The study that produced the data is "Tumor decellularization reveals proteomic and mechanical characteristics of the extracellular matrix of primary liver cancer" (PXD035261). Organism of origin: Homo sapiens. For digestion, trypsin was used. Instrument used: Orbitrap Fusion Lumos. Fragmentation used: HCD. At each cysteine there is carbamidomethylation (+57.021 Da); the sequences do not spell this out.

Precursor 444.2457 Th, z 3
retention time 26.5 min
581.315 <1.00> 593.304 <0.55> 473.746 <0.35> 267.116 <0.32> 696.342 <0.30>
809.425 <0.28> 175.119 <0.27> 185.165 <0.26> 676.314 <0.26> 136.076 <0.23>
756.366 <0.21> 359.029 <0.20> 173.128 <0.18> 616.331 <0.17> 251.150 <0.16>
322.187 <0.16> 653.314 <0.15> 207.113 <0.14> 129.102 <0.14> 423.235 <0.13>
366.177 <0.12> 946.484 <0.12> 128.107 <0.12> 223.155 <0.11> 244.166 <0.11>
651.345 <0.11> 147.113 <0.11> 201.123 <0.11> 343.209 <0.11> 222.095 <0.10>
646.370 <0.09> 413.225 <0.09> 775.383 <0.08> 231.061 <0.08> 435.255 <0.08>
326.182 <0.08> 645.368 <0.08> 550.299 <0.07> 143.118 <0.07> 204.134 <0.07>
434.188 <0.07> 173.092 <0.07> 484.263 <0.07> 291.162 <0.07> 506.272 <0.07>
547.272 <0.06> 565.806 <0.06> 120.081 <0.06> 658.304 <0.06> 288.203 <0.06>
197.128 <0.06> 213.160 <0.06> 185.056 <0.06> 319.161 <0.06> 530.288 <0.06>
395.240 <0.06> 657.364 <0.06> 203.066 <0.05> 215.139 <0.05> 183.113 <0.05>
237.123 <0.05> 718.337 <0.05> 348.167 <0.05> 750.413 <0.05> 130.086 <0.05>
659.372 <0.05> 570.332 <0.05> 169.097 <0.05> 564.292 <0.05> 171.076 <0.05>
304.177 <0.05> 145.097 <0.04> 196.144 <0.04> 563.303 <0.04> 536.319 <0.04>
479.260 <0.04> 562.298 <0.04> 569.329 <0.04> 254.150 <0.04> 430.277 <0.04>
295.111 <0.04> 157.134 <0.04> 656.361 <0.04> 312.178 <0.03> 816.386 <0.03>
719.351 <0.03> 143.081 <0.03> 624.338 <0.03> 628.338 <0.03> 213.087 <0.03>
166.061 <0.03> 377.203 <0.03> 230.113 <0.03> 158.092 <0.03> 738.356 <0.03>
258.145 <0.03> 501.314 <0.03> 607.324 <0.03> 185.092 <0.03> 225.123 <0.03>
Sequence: VTAIHIDPATHR
Confidence: near certain
Next best: nothing close
Monoisotopic mass: 1329.7153 Da; Precursor error: -0.0 ppm; Share of listed intensity explained: 40%; Bonds covered: 11 of 11; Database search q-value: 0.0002; Protein: Fatty acid synthase (FASN, P49327); Residues: 1052-1063; Taxon: Homo sapiens; Residues the ladder does not order: none
Labelled peaks: {"158.092": "y1-NH3", "173.128": "a2", "175.119": "y1", "183.113": "b2-H2O", "201.123": "b2", "244.166": "a3", "254.150": "b3-H2O", "291.162": "y5^2+", "312.178": "y2", "322.187": "int(AIH)", "366.177": "int(HID)", "413.225": "y3", "423.235": "int(TAIH)", "473.746": "y8^2+", "479.260": "int(IHID)", "484.263": "y4", "530.288": "y9^2+", "563.303": "y5-H2O", "564.292": "y5-NH3", "565.806": "y10^2+", "581.315": "y5", "607.324": "y11-H2O^2+", "616.331": "y11^2+", "696.342": "y6", "750.413": "b7", "809.425": "y7", "946.484": "y8"}